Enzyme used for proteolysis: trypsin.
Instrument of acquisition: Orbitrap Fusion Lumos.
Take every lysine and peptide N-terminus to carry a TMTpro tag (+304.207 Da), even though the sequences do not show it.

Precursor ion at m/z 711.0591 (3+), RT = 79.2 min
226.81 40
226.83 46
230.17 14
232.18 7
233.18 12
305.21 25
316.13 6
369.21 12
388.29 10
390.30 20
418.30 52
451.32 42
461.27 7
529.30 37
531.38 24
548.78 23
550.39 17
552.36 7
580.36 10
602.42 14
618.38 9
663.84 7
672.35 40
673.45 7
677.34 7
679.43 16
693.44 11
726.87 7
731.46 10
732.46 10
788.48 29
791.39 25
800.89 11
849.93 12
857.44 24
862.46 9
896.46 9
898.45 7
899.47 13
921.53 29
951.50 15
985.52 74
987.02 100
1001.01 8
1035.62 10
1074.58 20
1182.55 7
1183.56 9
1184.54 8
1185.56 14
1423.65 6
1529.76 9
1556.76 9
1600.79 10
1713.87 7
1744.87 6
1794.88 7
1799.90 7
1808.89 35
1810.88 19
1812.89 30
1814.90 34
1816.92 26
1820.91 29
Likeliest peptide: IIAADNGDAWVEVK and a sodium ion in place of a proton (+21.982 Da), position not fixed by the fragments
Reliability: 0.90
Alternatives: n/a
Fragment assignments:
226.81 40 n/a
226.83 46 n/a
230.17 14 n/a
232.18 7 n/a
233.18 12 n/a
305.21 25 intact tag
316.13 6 n/a
369.21 12 n/a
388.29 10 n/a
390.30 20 a1
418.30 52 b1
451.32 42 y1
461.27 7 n/a
529.30 37 n/a
531.38 24 b2
548.78 23 n/a
550.39 17 y2
552.36 7 n/a
580.36 10 n/a
602.42 14 b3
618.38 9 n/a
663.84 7 y9-17(2+)
672.35 40 y9(2+)
673.45 7 b4
677.34 7 n/a
679.43 16 y3
693.44 11 n/a
726.87 7 n/a
731.46 10 n/a
732.46 10 n/a
788.48 29 b5
791.39 25 n/a
800.89 11 y12(2+)
849.93 12 n/a
857.44 24 y13(2+)
862.46 9 n/a
896.46 9 n/a
898.45 7 n/a
899.47 13 n/a
921.53 29 n/a
951.50 15 n/a
985.52 74 n/a
987.02 100 n/a
1001.01 8 n/a
1035.62 10 y6
1074.58 20 n/a
1182.55 7 n/a
1183.56 9 n/a
1184.54 8 n/a
1185.56 14 n/a
1423.65 6 n/a
1529.76 9 y11
1556.76 9 n/a
1600.79 10 y12
1713.87 7 y13
1744.87 6 n/a
1794.88 7 n/a
1799.90 7 n/a
1808.89 35 n/a
1810.88 19 n/a
1812.89 30 n/a
1814.90 34 n/a
1816.92 26 n/a
1820.91 29 n/a